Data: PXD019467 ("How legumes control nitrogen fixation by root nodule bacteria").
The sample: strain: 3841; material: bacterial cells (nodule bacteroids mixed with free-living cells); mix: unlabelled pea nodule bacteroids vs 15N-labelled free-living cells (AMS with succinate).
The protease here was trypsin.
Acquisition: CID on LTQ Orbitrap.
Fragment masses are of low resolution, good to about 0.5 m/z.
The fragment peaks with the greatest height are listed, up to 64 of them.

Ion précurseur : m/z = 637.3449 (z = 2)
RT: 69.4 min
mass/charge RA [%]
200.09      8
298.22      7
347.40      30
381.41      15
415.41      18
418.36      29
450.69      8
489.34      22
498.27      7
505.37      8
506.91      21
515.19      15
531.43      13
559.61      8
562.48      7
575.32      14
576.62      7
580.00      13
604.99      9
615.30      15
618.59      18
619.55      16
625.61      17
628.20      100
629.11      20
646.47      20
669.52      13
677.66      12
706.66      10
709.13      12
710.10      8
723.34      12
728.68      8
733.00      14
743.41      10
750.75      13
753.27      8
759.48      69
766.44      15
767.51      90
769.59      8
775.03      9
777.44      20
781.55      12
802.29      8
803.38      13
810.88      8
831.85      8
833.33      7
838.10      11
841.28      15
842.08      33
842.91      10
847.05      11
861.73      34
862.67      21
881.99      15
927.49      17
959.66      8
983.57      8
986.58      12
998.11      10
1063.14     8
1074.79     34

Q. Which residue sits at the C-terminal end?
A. R, that is, arginine.

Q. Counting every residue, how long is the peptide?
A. The peptide has 12 residues.

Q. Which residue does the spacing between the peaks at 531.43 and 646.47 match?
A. The separation is 115.04, consistent with aspartate (D) at residue mass 115.03.

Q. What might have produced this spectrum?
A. AQDTVLDLAATR
Assignment confidence: 0.99
Other possibilities: n/a

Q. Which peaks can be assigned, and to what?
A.
347.40: y3
418.36: y4
531.43: y5
646.47: y6
759.48: y7
959.66: y9
1074.79: y10
200.09: b2
515.19: b5
743.41: b7
927.49: b9
298.22: b3-NH3
498.27: b5-NH3

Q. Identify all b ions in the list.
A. b2, b5, b7 and b9.

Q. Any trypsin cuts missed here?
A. The peptide contains none.

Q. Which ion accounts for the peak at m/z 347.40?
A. The signal at m/z 347.40 is annotated y3: the last 3 residues (ATR), charge 1+.